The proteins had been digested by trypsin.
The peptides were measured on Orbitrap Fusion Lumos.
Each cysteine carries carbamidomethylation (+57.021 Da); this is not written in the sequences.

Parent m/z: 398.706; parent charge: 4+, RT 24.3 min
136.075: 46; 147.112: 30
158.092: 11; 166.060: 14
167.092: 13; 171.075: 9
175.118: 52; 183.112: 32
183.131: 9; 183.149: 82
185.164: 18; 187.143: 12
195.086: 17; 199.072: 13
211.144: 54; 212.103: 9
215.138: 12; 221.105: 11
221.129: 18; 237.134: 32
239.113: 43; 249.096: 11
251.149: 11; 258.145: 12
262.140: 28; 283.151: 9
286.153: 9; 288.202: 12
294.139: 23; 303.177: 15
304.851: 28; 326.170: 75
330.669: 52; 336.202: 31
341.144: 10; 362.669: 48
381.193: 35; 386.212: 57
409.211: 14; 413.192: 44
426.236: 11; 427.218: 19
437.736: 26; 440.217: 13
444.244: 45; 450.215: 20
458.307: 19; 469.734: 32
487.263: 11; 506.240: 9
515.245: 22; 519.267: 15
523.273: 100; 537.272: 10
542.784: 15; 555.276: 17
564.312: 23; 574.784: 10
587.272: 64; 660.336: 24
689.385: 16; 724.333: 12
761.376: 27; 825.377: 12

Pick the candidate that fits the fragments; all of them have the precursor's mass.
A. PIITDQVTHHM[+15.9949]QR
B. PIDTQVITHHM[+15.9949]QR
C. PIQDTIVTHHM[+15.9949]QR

B

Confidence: 99%
Peaks accounted for: 175.118 y1 +R, 303.177 y2 +Q, 450.215 y3 +M[+15.9949], 587.272 y4 +H, 294.139 y4++, 724.333 y5 +H, 362.669 y5++, 825.377 y6 +T, 413.192 y6++, 469.734 y7++ +I, 519.267 y8++ +V, 211.144 b2 +PI, 326.170 b3 +D, 427.218 b4 +T, 555.276 b5 +Q, 158.092 y1-NH3, 286.153 y2-NH3, 386.212 y3-CH4SO, 523.273 y4-CH4SO, 262.140 y4-CH4SO++, 660.336 y5-CH4SO, 330.669 y5-CH4SO++, 761.376 y6-CH4SO, 381.193 y6-CH4SO++, 437.736 y7-CH4SO++, 574.784 y9-NH3++, 409.211 b4-H2O, 183.149 a2